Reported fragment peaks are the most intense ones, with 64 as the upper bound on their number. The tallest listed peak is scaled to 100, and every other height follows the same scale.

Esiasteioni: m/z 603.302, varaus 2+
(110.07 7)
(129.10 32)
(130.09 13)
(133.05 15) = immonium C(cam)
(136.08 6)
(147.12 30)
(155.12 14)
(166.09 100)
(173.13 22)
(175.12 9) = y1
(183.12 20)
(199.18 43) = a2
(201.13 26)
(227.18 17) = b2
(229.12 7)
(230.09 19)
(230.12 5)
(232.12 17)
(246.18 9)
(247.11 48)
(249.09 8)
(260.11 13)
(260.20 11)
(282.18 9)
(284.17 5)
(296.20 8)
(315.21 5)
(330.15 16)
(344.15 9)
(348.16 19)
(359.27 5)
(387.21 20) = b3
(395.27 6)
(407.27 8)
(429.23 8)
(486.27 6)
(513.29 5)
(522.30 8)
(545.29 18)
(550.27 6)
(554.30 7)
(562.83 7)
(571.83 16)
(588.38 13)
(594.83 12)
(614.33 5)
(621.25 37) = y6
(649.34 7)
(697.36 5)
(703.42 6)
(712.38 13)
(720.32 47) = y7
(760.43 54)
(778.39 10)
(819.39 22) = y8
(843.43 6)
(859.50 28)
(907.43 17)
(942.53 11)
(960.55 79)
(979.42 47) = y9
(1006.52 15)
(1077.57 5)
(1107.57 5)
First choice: IIC[Carbamidomethyl]VVGC[Carbamidomethyl]GGDR (very strong, 99%)
Molecular formula: C48H84N16O16S2; Calculated monoisotopic mass: 1204.5693 Da; Bonds covered: 5 of 10; Source protein: UDP-N-acetylmuramoyl-L-alanyl-D-glutamate--2,6-diaminopimelate ligase (murE, A0A1D2LWG4); Precursor neutral mass: 1204.589 Da; Residues whose order the peaks leave open: G6-D10
Likely interfering peptide: VM[Oxidation]TVGDTQLVK, 2+, precursor 603.83. Ions: y1 147.12, y2 246.18, b2 247.11, b3 348.16, y3 359.27, y5 588.38, y7 760.43, y8 859.50, y9 960.55

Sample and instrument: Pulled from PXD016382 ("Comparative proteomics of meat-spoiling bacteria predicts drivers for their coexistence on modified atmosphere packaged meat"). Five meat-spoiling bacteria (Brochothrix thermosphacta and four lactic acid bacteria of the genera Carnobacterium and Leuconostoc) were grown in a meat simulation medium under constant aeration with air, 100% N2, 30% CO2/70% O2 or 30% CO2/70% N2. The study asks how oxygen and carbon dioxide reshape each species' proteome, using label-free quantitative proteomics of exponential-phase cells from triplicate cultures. Recorded for this sample: material: bacterial cells; medium: meat simulation medium; time: exponential growth phase. The proteins underwent trypsin digestion. Which instrument and fragmentation? Q Exactive HF-X and HCD.